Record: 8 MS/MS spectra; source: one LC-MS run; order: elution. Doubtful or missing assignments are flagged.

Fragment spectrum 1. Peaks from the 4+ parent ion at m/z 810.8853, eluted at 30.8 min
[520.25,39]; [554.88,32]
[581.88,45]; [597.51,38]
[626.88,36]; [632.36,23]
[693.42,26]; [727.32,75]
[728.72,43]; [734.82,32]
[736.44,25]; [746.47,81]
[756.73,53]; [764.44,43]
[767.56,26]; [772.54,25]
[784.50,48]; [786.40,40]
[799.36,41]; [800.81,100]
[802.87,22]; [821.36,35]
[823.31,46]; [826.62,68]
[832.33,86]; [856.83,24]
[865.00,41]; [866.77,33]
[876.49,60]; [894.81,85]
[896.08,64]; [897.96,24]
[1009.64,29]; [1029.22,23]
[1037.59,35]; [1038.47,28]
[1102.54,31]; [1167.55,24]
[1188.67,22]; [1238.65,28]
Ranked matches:
1) RPQYSNPPVQGEVM(+15.99)EGADN(+0.98)QGAGEQGRPVR, probability 35%
2) RPQYSNPPVQGEVM(+15.99)EGADNQ(+0.98)GAGEQGRPVR, probability 25%
3) RPQYSNPPVQGEVM(+15.99)EGADNQGAGEQ(+0.98)GRPVR, probability 25%
Too few site-determining ions to place the modification firmly.
Ion assignments, assuming the first: y17^2 (894.81), b6 (746.47), y15^2 (756.73), b15^2 (865.00), b9^2 (520.25), y16^2 (821.36), y20^2 (1037.59), y21^3 (734.82), b10 (1167.55), b5 (632.36)

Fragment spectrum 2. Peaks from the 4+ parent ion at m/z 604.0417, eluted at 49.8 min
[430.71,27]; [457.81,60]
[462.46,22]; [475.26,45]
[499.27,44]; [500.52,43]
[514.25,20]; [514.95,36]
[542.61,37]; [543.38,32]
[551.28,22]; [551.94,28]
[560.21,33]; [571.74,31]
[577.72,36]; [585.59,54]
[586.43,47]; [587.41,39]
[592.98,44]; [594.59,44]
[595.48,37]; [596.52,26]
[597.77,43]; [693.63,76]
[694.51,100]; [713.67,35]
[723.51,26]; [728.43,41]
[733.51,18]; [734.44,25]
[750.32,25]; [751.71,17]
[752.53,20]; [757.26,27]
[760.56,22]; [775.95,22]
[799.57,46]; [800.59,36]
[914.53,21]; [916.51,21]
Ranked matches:
1) DDPSQSANVLGEAQKLN(+0.98)DSQAPK, probability 40%
2) DDPSQSANVLGEAQKLNDSQ(+0.98)APK, probability 20%
3) DDPSQSANVLGEAQ(+0.98)KLNDSQAPK, probability 20%
Too few site-determining ions to place the modification firmly.
Ion assignments, assuming the first: b11^2 (542.61), y16^3 (571.74), y14^2 (750.32), y7 (760.56), b9 (914.53)

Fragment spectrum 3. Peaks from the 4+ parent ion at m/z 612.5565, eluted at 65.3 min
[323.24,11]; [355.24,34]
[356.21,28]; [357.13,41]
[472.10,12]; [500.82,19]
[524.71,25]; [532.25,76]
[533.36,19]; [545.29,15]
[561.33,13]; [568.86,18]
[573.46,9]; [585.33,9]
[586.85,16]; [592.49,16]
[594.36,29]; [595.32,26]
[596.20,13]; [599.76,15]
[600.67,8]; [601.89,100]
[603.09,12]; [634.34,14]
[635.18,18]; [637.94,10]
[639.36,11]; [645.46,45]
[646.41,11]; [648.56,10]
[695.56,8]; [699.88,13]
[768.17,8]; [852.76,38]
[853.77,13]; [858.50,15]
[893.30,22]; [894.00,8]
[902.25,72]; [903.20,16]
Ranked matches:
1) N(+0.98)GFIQSLKDDPSQSANVLGEAQK, probability 80%
2) NGFIQ(+0.98)SLKDDPSQSANVLGEAQK, probability 5%
Too few site-determining ions to place the modification firmly.
Ion assignments, assuming the first: y5 (532.25), b17^2 (902.25), y6 (645.46), b16^2 (852.76), y5+i (533.36), y8 (858.50), b5 (561.33), y6+i (646.41), y6^2 (323.24)

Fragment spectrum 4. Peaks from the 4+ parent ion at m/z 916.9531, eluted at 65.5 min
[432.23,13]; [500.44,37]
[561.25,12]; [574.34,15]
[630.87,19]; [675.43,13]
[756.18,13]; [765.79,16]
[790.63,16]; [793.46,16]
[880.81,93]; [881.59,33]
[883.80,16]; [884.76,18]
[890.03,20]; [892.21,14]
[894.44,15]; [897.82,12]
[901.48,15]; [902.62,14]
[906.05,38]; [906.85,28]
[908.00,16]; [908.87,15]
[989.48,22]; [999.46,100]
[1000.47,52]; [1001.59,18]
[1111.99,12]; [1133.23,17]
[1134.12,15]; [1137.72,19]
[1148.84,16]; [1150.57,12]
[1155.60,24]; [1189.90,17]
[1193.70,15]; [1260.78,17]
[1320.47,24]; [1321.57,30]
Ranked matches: no confident match

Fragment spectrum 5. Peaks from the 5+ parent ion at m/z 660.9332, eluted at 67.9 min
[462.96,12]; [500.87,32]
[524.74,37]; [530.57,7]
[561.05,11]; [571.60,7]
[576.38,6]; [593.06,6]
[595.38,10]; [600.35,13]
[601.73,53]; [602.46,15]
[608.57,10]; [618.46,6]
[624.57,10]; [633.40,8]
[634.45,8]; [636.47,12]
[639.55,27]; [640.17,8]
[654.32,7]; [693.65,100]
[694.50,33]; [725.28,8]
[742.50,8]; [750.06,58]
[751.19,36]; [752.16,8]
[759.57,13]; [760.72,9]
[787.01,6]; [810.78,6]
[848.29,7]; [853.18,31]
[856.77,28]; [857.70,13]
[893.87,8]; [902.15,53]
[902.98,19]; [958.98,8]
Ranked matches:
1) N(+0.98)GFIQSLKDDPSQSANVLGEAQKLNDSQAPK, probability 55%
2) NGFIQSLKDDPSQSAN(+0.98)VLGEAQKLNDSQAPK, probability 10%
Too few site-determining ions to place the modification firmly.
Ion assignments, assuming the first: y13^2 (693.65), y14^2 (750.06), b17^2 (902.15), y9^2 (500.87), y16^2 (856.77), y17^3 (595.38), y16^3 (571.60)

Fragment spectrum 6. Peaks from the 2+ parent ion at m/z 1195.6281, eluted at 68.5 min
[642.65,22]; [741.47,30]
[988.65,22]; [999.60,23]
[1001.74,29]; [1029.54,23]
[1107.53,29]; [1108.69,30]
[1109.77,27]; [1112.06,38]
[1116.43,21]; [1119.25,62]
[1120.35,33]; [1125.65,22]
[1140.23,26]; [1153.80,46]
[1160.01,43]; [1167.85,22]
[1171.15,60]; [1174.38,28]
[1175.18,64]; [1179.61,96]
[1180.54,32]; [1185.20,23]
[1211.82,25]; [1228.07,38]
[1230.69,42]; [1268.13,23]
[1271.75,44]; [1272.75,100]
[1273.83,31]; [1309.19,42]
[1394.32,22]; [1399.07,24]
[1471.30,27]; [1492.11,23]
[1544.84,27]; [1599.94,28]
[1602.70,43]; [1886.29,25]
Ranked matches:
1) N(+0.98)GFIQSLKDDPSVSKEILAEAK, probability 55%
Ion assignments: b10 (1119.25), y12 (1271.75), b10+i (1120.35), y11 (1174.38), b14-H2O (1471.30), y9 (988.65)

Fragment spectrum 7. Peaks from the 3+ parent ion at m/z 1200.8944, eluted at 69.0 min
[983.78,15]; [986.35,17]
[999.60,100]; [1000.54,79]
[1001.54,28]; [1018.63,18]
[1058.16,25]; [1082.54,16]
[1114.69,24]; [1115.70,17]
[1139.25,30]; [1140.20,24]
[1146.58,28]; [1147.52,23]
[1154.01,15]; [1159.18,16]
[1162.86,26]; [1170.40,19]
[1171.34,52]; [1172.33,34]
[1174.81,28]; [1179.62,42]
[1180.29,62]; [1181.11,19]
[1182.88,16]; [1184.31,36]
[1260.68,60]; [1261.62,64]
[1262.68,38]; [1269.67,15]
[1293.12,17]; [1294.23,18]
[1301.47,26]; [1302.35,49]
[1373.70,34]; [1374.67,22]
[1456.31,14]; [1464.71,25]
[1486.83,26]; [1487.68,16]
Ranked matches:
1) ADAQQNKFN(+0.98)KDQQSAFYEILNM(+15.99)PNLNEEQR, probability 20%
2) ADAQQN(+0.98)KFNKDQQSAFYEILNM(+15.99)PNLNEEQR, probability 15%
3) ADAQ(+0.98)QNKFNKDQQSAFYEILNM(+15.99)PNLNEEQR, probability 5%
4) ADAQQ(+0.98)NKFNKDQQSAFYEILNM(+15.99)PNLNEEQR, probability 5%
Too few site-determining ions to place the modification firmly.
Ion assignments, assuming the first: y8 (999.60), y8+i (1000.54), b11 (1261.62), y10 (1260.68), b20^2 (1171.34), b11+i (1262.68), y11 (1373.70), y28^3 (1139.25), y9 or b10 (1146.58), y12 (1486.83), b18^2 (1058.16), b19^2 (1114.69), y11+i (1374.67), b9 (1018.63), y12+i (1487.68)

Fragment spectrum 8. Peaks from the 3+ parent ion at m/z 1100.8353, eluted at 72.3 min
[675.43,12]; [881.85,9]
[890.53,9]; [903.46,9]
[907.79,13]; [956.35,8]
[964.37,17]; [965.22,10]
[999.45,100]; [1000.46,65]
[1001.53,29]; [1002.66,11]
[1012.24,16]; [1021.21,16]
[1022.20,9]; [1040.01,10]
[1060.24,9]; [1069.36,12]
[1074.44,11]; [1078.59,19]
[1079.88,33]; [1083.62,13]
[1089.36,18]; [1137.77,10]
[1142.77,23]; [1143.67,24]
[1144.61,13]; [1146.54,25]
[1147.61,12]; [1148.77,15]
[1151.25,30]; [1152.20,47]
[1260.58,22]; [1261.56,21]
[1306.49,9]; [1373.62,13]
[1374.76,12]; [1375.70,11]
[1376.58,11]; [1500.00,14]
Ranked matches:
1) ADN(+0.98)NFNKEQQNAFYEILNM(+15.99)PNLNEEQR, probability 25%
2) ADNNFNKEQQN(+0.98)AFYEILNM(+15.99)PNLNEEQR, probability 15%
3) ADNN(+0.98)FNKEQQNAFYEILNM(+15.99)PNLNEEQR, probability 15%
4) ADNNFN(+0.98)KEQQNAFYEILNM(+15.99)PNLNEEQR, probability 10%
Too few site-determining ions to place the modification firmly.
Ion assignments, assuming the first: y8 (999.45), y8+i (1000.46), b19^2 (1151.25), y9 (1146.54), y10 (1260.58), y10+i (1261.56), b16^2 (964.37), b17^2 (1021.21), b25^2 or y24^2 (1500.00), y11 (1373.62), y9+i (1147.61), y11+i (1374.76), y5 (675.43)

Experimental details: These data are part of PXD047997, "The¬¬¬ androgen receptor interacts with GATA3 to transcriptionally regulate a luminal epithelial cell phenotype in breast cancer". Sample source (organism): Homo sapiens. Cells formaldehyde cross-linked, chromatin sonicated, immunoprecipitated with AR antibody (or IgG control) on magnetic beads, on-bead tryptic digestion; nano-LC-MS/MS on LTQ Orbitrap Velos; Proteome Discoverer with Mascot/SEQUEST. Digestion was done with trypsin. Fragmentation by CID; spectra measured on LTQ Orbitrap Velos. Expect fragment mass errors of up to 0.5 m/z.